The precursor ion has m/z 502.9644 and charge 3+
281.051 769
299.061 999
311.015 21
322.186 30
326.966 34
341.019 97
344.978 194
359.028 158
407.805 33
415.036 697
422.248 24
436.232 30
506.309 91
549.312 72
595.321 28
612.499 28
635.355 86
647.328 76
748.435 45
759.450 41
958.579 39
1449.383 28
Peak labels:
| m/z | ion |
|---|---|
| 322.186 | y2 |
| 506.309 | y4 |
| 549.312 | b5 |
| 635.355 | y5 |
| 748.435 | y6 |
| 759.450 | b7 |
| 958.579 | y8 |
Top candidate: IAQHVPLLEALFR
Reliability: 0.90
Modified residues: none; Molecular formula: C71H115N19O17; Theoretical neutral mass: 1505.8718 Da; Intensity explained: 11%; Bonds covered: 5 of 12; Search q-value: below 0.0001

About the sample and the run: Sample organism: Myxococcus xanthus. Sample details: material: cells; treatment: biotin 100 µM and cephalexin 35 µg/ml; time: 4 h; medium: 1% CTT liquid medium; extract: streptavidin enrichment of biotinylated proteins, on-bead tryptic digest. Digestion enzyme: trypsin. Run on Orbitrap Exploris 480, fragmented with HCD.